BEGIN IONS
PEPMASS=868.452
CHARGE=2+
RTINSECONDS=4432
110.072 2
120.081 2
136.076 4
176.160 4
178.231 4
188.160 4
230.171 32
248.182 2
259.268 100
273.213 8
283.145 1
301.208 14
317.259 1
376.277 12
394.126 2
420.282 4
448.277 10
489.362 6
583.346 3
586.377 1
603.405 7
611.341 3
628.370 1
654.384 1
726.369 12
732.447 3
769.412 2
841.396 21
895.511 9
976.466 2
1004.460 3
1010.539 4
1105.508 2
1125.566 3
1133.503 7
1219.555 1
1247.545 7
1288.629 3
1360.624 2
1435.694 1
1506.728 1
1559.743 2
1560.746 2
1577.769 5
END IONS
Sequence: (+229.16)-AFYDDYENLK(+229.16)
Chance of being right: 0.99
Next best: n/a
Modified residues: a TMT 6/10/11-plex tag on the N-terminus and a TMT 6/10/11-plex tag on K10
Monoisotopic mass: 1734.8870 Da
Cleavages seen: 9 of 9
Source protein: L-Lysine--8-amino-7-oxononanoate transaminase (bioK, P53555)
Residues the ladder does not order: none
Assigned peaks: immonium F = 120.08; immonium Y = 136.08; whole tag = 230.17; a1 = 273.21; b1 = 301.21; y1 = 376.28; internal-YDD = 394.13; a2 = 420.28; b2 = 448.28; y2 = 489.36; a3 = 583.35; y3-NH3 = 586.38; y3 = 603.41; b3 = 611.34; b4 = 726.37; y4 = 732.45; b5 = 841.40; y5 = 895.51; a6 = 976.47; b6 = 1004.46; y6 = 1010.54; a7 = 1105.51; y7 = 1125.57; b7 = 1133.50; a8 = 1219.56; b8 = 1247.55; y8 = 1288.63; b9 = 1360.62; y9 = 1435.69

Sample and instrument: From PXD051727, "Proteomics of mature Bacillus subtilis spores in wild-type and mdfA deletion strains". The sample was prepared from Bacillus subtilis PY79. The sample: strain: PY79; material: mature spores; extract: high pH reversed-phase peptide fraction; fraction: 3. Digested with trypsin. What were the spectra measured on? Orbitrap Fusion.